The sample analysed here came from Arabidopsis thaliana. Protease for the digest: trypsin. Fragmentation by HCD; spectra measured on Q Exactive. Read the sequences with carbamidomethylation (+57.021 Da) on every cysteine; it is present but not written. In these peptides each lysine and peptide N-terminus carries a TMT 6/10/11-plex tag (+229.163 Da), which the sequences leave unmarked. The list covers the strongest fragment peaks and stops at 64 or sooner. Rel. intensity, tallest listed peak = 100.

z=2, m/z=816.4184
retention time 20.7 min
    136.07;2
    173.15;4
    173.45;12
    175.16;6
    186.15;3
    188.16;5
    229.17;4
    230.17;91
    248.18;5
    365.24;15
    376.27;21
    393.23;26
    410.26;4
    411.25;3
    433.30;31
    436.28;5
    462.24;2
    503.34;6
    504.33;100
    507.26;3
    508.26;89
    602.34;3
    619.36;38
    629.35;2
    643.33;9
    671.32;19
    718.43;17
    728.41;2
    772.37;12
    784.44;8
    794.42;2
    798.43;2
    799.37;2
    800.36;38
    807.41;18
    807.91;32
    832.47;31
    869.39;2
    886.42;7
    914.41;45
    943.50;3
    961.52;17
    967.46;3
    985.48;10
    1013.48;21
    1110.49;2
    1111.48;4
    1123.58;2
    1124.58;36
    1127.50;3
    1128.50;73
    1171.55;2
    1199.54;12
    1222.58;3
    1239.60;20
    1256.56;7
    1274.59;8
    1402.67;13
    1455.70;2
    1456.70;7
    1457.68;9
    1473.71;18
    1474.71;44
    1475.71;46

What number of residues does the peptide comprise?
Peptide length = 10 residues.

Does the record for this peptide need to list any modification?
No, none to report.

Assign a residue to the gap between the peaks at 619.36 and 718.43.
The interval measures 99.07 and matches valine (V), residue mass 99.07.

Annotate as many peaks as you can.
376.27 is y1, 433.30 is y2, 504.33 is y3, 619.36 is y4, 718.43 is y5, 832.47 is y6, 961.52 is y7, 1124.58 is y8, 1239.60 is y9, 393.23 is b1, 508.26 is b2, 671.32 is b3, 800.36 is b4, 914.41 is b5, 1013.48 is b6, 1128.50 is b7, 1199.54 is b8, 1256.56 is b9, 602.34 is y4-NH3, 943.50 is y7-H2O, 1222.58 is y9-NH3, 1110.49 is b7-H2O, 1111.48 is b7-NH3, 365.24 is a1, 643.33 is a3, 772.37 is a4, 886.42 is a5, 985.48 is a6, 1171.55 is a8, 807.41 is precursor-H2O^2, 807.91 is precursor-NH3^2, 136.07 is Y immonium, 230.17 is tag ion

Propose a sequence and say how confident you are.
1. YDYENVDAGK	confident

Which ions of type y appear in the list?
y1, y2, y3, y4, y5, y6, y7, y8 and y9.

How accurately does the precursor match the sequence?
The calculated m/z is 816.4195, so the error is -1.3 ppm.

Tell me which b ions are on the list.
b1, b2, b3, b4, b5, b6, b7, b8 and b9.